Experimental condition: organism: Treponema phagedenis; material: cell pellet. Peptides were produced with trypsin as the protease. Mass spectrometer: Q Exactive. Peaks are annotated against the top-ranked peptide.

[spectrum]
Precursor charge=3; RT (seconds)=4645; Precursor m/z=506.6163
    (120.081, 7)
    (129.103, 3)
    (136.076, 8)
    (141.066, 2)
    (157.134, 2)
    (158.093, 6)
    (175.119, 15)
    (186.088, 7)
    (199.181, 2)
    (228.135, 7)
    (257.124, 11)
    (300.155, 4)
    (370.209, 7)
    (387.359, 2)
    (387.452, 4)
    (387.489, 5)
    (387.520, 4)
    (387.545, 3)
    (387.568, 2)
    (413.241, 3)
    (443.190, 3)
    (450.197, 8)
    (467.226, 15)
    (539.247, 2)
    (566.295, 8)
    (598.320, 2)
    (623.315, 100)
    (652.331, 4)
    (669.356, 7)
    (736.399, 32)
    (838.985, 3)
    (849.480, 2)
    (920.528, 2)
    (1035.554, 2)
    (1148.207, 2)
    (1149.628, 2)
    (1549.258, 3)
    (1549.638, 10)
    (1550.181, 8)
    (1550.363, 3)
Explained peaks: 175.119: y1 +R; 467.226: y3 +YE; 566.295: y4 +V; 623.315: y5 +G; 736.399: y6 +I; 849.480: y7 +L; 920.528: y8 +A; 1035.554: y9 +D; 186.088: b2 +NA; 257.124: b3 +A; 370.209: b4 +L; 598.320: b6 +LD; 669.356: b7 +A; 450.197: y3-17; 652.331: b7-17; 158.093: a2; 300.155: internal-LDA; 413.241: internal-ALLD; 136.076: Y immonium
Possible sequences:
#1 NAALLDALIGVYER 99%
PTMs: none | Molecular formula: C68H112N18O21 | Precursor error: +1.4 ppm | Explained intensity: 75% | Cleavages seen: 11 of 13 | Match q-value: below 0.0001 | Protein: Glucose-6-phosphate isomerase (pgi, A0A0B7H033) | Location: 311-324